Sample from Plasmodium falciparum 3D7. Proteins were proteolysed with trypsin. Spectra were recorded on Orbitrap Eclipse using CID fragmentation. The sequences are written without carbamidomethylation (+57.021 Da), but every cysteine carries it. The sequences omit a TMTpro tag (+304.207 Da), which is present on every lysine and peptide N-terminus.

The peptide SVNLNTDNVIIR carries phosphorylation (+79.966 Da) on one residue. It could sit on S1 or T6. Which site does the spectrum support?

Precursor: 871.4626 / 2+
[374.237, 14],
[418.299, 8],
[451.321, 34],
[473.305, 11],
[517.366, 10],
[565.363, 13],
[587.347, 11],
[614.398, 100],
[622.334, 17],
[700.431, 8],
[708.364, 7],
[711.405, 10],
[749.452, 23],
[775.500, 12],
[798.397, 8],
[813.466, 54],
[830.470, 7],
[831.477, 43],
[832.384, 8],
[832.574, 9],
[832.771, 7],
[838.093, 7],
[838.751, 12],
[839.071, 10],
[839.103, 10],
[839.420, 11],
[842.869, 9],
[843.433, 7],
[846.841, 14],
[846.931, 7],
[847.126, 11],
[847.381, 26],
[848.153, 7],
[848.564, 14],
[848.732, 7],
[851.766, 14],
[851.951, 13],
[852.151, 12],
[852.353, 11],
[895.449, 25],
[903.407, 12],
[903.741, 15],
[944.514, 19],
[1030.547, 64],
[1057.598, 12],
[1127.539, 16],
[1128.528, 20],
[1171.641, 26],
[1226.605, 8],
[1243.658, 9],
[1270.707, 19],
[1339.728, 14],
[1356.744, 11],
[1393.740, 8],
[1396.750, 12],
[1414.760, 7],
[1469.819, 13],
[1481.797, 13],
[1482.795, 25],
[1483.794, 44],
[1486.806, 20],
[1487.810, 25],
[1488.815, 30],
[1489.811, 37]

With the modification on S1 there is a fit to y8 at 944.514, y10 at 1171.641 and y11 at 1270.707; with it on T6 there is not. The modification lies on S1, hence S(ph)VNLNTDNVIIR.

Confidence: very strong, 99%
Ions assigned:
ion	m/z
y5	614.398
y7	830.470
y8	944.514
y9	1057.598
y10	1171.641
y11	1270.707
b7	1128.528
b2-H3PO4	473.305
b3-H3PO4	587.347
b4-H3PO4	700.431
b7-H3PO4	1030.547
b9-H3PO4	1243.658
b10-H3PO4	1356.744
b11-H3PO4	1469.819